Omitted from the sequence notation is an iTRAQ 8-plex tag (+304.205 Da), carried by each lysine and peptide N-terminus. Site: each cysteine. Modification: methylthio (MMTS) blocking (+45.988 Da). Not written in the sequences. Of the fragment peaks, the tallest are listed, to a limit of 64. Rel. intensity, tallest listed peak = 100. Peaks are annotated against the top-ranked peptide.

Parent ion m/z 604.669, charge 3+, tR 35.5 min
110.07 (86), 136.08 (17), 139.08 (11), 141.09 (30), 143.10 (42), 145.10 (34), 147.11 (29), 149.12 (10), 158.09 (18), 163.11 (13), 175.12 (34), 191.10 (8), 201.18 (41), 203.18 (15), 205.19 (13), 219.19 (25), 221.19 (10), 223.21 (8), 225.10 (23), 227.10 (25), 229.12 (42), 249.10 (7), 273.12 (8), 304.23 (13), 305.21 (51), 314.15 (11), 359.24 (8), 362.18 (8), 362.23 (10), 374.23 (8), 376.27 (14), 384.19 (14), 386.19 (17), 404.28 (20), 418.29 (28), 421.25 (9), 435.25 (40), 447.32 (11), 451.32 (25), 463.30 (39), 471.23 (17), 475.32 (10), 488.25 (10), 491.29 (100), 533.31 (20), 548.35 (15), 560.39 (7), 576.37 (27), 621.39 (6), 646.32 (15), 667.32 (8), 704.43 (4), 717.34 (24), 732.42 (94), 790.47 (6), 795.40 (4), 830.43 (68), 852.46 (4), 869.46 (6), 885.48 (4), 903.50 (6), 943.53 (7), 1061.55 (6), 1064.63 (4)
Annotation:
  110.07 imm H
  158.09 y1-NH3
  175.12 y1
  273.12 y2-NH3
  305.21 whole tag
  404.28 b1
  435.25 b5²⁺
  471.23 y4-NH3
  488.25 y4
  576.37 a3
  646.32 y6
  717.34 y7
  732.42 b4
  830.43 y8
  852.46 b5-NH3
  869.46 b5
  943.53 y9
Ranking:
1) VEAQHILASAPTDR (99%)
PTMs: only the fixed ones | Chemical formula: C71[13C]7H130N23[15N]O25 | Explained intensity: 39% | Bond coverage: 8 of 13 | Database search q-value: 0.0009 | Source protein: Pyrroline-5-carboxylate reductase 3 (PYCR3, Q53H96) | Protein positions: 33-46 | Measured neutral mass: 1810.985 Da | Order taken from the database: E2-Q4, S9-A10, P11-D13

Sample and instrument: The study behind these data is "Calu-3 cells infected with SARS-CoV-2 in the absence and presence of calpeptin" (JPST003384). The biological material was derived from Homo sapiens. The sample: strain: Calu-3; material: cells. The peptides come from proteins digested with trypsin. Instrument | TripleTOF 5600.